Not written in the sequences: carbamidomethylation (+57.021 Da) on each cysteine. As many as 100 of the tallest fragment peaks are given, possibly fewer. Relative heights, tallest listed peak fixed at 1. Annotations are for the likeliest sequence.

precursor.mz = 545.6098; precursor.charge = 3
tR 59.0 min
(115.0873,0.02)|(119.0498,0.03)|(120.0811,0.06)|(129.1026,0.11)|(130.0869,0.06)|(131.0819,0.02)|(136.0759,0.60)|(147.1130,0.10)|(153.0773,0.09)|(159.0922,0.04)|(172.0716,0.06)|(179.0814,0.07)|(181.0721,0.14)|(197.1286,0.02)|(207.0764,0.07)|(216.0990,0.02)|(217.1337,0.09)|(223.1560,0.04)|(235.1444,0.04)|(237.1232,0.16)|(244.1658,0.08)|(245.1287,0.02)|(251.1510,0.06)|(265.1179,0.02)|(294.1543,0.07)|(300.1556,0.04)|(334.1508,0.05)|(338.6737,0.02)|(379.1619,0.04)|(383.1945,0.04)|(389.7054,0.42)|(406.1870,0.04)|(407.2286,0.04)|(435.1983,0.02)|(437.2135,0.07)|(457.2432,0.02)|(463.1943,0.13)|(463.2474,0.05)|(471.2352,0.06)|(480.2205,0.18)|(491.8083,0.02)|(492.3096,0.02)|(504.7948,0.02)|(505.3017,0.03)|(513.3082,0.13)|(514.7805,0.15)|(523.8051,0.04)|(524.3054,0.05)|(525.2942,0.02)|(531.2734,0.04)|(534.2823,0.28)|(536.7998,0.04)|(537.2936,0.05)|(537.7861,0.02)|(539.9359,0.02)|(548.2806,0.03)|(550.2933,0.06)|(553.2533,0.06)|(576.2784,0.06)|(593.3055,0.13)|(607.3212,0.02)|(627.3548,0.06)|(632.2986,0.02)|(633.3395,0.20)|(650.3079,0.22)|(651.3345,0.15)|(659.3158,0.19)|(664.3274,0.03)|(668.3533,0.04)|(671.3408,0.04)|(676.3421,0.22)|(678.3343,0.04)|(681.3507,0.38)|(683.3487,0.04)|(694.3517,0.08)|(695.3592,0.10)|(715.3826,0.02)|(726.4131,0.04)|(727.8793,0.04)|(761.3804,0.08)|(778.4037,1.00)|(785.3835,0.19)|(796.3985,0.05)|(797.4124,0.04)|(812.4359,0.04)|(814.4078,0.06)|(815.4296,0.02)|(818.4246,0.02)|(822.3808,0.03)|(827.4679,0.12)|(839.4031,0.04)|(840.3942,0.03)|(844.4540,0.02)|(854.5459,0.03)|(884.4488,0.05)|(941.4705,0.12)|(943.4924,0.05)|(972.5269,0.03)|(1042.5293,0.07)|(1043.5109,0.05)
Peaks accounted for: 120.0811 (immonium F), 129.1026 (y1-H2O), 130.0869 (y1-NH3), 136.0759 (immonium Y), 147.1130 (y1), 153.0773 (a1), 181.0721 (b1), 217.1337 (int. PF-CO), 237.1232 (int. TY-CO), 245.1287 (int. PF), 265.1179 (int. TY), 294.1543 (b2), 300.1556 (int. LGE), 338.6737 (b6-H2O(2+)), 389.7054 (y6(2+)), 463.2474 (y3), 471.2352 (y7(2+)), 480.2205 (b4), 534.2823 (y4), 539.9359 (precursor-NH3(3+)), 593.3055 (b5), 632.2986 (int. PFACR), 664.3274 (y5-NH3), 671.3408 (y11(2+)), 676.3421 (b6-H2O), 681.3507 (y5), 694.3517 (b6), 727.8793 (y12(2+)), 761.3804 (y6-NH3), 778.4037 (y6), 839.4031 (b7-H2O), 941.4705 (y7)
ID: [Carbamyl]-HLGEITYPFACRK
How sure: 0.99
Elemental formula: C73H111N21O20S
Protein's organism: Homo sapiens
Precursor neutral mass: 1633.808 Da
Order not shown by the fragments: G3-E4, C11-R12

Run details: Sampled organism(s): Homo sapiens. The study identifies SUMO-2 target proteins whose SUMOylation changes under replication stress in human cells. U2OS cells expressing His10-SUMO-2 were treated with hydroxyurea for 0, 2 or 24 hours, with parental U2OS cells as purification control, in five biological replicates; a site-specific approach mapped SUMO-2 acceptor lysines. Recorded for this sample: strain: U2OS; treatment: hydroxyurea; time: 2 h; extract: His10-SUMO-2 conjugate purification (denaturing). The peptides result from digestion with trypsin. Fragmented by HCD.